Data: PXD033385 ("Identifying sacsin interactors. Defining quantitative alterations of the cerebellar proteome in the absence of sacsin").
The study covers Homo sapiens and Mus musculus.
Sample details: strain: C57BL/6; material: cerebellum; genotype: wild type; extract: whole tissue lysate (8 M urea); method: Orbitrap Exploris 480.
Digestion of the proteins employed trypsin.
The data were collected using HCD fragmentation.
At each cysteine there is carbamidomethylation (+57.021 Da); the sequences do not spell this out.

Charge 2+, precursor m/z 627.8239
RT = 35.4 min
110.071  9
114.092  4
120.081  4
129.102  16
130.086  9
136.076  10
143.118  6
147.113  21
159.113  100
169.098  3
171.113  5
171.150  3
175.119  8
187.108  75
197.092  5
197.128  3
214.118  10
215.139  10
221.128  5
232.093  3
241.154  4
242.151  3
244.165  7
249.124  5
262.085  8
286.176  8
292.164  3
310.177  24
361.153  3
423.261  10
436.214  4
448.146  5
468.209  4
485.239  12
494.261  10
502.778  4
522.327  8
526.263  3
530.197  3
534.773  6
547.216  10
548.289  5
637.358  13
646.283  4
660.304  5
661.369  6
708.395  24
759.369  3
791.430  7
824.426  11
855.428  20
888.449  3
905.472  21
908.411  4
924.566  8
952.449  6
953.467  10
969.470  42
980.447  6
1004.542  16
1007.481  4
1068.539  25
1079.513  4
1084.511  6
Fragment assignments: {"y1 +K": 147.113, "y2 +Y": 310.177, "y3 +I": 423.261, "y4 +V": 522.327, "y5 +D": 637.358, "y6 +A": 708.395, "y7 +M(+15.99)": 855.428, "y8 +N": 969.470, "y8^2+": 485.239, "y9 +V": 1068.539, "y9^2+": 534.773, "b2 +SV": 187.108, "b3 +V": 286.176, "y1-18": 129.102, "y1-17": 130.086, "y2-18": 292.164, "y7-64": 791.430, "y8-64": 905.472, "y8-17": 952.449, "y9-64": 1004.542, "y9-64^2+": 502.778, "y9-17^2+": 526.263, "b2-18": 169.098, "a2": 159.113, "int(VN)": 214.118, "int(NM(+15.99))": 262.085, "int(VNM(+15.99))": 361.153, "Y immonium": 136.076}
Peptide: SVVNM(+15.99)ADVIYK - 99%
Mods: oxidation on M5 | Calculated mass: 1253.6326 Da | Precursor error: +0.5 ppm | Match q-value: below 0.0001 | Species: Mus musculus | Measured neutral mass: 1253.633 Da | Residues whose order the peaks leave open: S1-V2